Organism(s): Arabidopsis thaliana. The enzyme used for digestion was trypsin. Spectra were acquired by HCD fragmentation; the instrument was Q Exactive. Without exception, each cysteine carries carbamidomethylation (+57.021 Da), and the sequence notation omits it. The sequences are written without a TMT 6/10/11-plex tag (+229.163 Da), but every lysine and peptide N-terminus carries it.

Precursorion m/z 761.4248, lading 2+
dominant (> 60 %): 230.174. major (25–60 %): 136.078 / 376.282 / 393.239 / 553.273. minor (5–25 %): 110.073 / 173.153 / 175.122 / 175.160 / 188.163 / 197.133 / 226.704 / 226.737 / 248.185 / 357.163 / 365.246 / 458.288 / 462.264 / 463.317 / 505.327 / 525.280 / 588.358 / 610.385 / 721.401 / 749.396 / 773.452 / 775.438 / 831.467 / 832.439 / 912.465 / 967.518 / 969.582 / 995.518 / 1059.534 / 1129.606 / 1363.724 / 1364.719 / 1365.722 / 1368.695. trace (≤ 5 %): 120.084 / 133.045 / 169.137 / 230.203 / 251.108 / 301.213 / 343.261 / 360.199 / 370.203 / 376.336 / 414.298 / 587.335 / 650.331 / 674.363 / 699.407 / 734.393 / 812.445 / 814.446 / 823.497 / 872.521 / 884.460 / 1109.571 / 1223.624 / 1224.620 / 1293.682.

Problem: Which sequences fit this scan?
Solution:
- YCPVYFSK: secure, 99%

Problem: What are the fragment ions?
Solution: y1 +K (376.282), y2 +S (463.317), y3 +F (610.385), y4 +Y (773.452), y5 +V (872.521), y6 +P (969.582), y7 +C (1129.606), b1 +Y (393.239), b2 +C (553.273), b3 +P (650.331), b4 +V (749.396), b5 +Y (912.465), b6 +F (1059.534), a1 (365.246), a2 (525.280), a4 (721.401), a5 (884.460), internal PV-CO (169.137), internal PV (197.133), internal CPV (357.163), internal PVY (360.199), imm. F (120.084), imm. C(cam) (133.045), imm. Y (136.078), cleaved tag (230.174)
Probably mixed in: LDESTGYIDYDQM[Oxidation]EK (3+, m/z 761.05): b2 (458.288), y2 (505.327), b3 (587.335), b4 (674.363), b6 (832.439), b9 (1223.624)